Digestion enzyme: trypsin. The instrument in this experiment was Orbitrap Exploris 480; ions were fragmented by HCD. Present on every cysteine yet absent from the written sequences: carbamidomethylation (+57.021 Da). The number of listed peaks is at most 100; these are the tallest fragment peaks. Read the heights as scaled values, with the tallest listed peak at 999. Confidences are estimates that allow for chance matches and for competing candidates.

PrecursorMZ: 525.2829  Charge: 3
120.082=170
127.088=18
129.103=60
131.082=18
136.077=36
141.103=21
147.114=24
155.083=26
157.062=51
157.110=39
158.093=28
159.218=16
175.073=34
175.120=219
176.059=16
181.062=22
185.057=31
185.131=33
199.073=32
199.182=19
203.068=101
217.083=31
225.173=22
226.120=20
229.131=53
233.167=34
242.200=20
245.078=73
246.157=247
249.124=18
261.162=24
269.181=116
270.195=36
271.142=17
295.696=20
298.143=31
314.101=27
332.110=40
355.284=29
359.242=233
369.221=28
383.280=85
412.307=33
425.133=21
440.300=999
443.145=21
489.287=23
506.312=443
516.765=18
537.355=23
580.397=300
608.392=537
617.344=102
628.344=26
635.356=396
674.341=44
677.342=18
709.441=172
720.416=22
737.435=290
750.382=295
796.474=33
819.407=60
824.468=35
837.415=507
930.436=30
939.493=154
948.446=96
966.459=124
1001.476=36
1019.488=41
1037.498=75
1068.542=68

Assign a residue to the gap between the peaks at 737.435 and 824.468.
The observed gap, 87.033, agrees with the residue mass of serine (S), 87.032.

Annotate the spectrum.
175.120 y_1 +R; 246.157 y_2 +A; 359.242 y_3 +L; 506.312 y_4 +F; 635.356 y_5 +E; 750.382 y_6 +D; 837.415 y_7 +S; 966.459 y_8 +E; 1037.498 y_9 +A; 270.195 b_2 +RI; 383.280 b_3 +L; 440.300 b_4 +G; 537.355 b_5 +P; 269.181 b_5++; 608.392 b_6 +A; 737.435 b_7 +E; 369.221 b_7++; 824.468 b_8 +S; 939.493 b_9 +D; 1068.542 b_10 +E; 157.110 y_1-H2O; 158.093 y_1-NH3; 229.131 y_2-NH3; 489.287 y_4-NH3; 617.344 y_5-H2O; 819.407 y_7-H2O; 948.446 y_8-H2O; 1019.488 y_9-H2O; 127.088 b_2-NH3++; 295.696 b_6-H2O++; 242.200 a_2; 355.284 a_3; 412.307 a_4; 580.397 a_6; 709.441 a_7; 796.474 a_8; 155.083 internal GP; 175.073 internal SD-CO; 185.057 internal SD-H2O; 185.131 internal LA; 199.073 internal ES-H2O; 203.068 internal SD; 217.083 internal ES; 226.120 internal GPA; 233.167 internal FL-CO; 245.078 internal DE; 261.162 internal FL; 298.143 internal PAE; 314.101 internal ESD-H2O; 332.110 internal ESD; 120.082 immonium F

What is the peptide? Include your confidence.
RILGPAESDEFLAR (very high)

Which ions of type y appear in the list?
y1, y2, y3, y4, y5, y6, y7, y8 and y9.

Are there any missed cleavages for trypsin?
Cleavage was missed after R1, for a total of 1.

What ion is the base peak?
Ion b_4 is the peak at m/z 440.300: the first 4 residues (RILG), charge 1+.

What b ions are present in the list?
b2, b3, b4, b5, b6, b7, b8, b9 and b10.